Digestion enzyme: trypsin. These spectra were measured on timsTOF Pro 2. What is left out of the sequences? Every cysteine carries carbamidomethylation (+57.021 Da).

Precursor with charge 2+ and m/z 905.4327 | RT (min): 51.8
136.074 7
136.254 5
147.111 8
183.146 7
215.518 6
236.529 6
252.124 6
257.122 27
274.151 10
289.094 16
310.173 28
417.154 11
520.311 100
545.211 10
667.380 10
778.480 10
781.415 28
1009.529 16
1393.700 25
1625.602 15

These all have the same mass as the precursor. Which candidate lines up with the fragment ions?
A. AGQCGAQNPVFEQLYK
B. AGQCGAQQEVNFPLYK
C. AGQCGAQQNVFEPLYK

Candidate B.

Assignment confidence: 99%
Peak annotations:
mz,ion
147.111,y1 +K
310.173,y2 +Y
520.311,y4 +PL
667.380,y5 +F
781.415,y6 +N
1009.529,y8 +EV
1393.700,y12
257.122,b3 +AGQ
417.154,b4 +C
545.211,b6 +GA
289.094,int(QC)
136.074,imm. Y